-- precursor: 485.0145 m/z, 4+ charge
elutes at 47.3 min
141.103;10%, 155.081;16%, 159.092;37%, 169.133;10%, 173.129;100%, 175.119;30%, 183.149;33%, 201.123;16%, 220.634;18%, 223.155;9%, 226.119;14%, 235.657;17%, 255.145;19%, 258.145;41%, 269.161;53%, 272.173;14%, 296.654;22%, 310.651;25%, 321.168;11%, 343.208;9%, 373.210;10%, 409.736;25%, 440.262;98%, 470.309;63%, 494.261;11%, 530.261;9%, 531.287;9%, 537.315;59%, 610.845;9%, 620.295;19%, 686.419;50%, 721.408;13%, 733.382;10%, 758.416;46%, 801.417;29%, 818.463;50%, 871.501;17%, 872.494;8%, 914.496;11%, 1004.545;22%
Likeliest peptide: TVPGAAWHIWPGGHPVVR
Posterior probability: 0.90
Also possible: none in contention
PTMs: none; Chemical formula: C92H133N27O20; Calculated monoisotopic mass: 1936.0220 Da; Precursor error: +3.5 ppm; Backbone bonds with an ion: 7 of 17; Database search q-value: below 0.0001; Protein match: DUF6278 family protein (OGH68_30725, A0ABY6IET9); Organism: Streptomyces peucetius; Order taken from the database: T1-V2, P3-H8, G12-H14, P15-V17
Peaks accounted for: W immonium (159.092) | a2+ (173.129) | y1+ (175.119) | b2+ (201.123) | internal PGA (226.119) | y4++ (235.657) | y10+++ (373.210) | y8++ (409.736) | y4+ (470.309) | y9-NH3++ (494.261) | internal PGAAWH (620.295) | y7+ (721.408) | y8+ (818.463) | y9+ (1004.545)

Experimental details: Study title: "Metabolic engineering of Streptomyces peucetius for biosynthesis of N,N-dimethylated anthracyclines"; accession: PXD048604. The sample derives from Streptomyces peucetius subsp. caesius. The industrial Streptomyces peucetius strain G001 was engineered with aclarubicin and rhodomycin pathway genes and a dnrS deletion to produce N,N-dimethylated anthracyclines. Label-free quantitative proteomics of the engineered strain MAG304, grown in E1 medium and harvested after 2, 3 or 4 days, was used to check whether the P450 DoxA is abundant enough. Enzyme: trypsin. MS/MS on Q Exactive HF, fragmentation by HCD.